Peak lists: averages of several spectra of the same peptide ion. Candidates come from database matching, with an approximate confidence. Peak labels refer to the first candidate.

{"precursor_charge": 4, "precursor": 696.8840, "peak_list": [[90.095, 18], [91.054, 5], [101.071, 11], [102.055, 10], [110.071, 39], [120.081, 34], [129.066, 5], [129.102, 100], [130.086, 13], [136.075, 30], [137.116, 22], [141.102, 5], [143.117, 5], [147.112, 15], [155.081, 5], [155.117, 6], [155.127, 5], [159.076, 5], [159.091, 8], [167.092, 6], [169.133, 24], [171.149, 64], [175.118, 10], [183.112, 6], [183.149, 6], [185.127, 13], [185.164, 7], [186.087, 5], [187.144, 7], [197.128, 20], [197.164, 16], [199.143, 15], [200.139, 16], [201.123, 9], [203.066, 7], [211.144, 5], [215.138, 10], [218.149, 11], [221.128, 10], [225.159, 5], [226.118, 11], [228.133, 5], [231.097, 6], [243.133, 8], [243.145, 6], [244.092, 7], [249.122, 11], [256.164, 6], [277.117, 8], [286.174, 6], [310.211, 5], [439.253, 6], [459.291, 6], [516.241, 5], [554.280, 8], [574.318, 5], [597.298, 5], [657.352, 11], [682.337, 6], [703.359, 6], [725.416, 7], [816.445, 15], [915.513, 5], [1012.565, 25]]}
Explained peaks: y1 +K = 147.112, y2 +A = 218.149, y4 +QL = 459.291, y5 +D = 574.318, y6 +E = 703.359, y7 +L = 816.445, y8 +V = 915.513, y9 +P = 1012.565, b2 +VV = 199.143, b3 +S = 286.174, b12+++ = 439.253, y1-H2O = 129.102, y1-NH3 = 130.086, y2-H2O = 200.139, y2-NH3 = 201.123, a2 = 171.149, PVL internal = 310.211, PVLED internal = 554.280, PVLEDQ internal = 682.337, Q immonium = 101.071, E immonium = 102.055, F immonium = 120.081
Peptide call: VVSNAN(deam)KVNLKFEEAKPVLEDQLAK 35%; VVSNANKVN(deam)LKFEEAKPVLEDQLAK 30%; VVSN(deam)ANKVNLKFEEAKPVLEDQLAK 25%
Positional isomers that this scan does not fully resolve.
Organism: Escherichia coli

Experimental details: organism=Escherichia coli. Precursors were fragmented using HCD.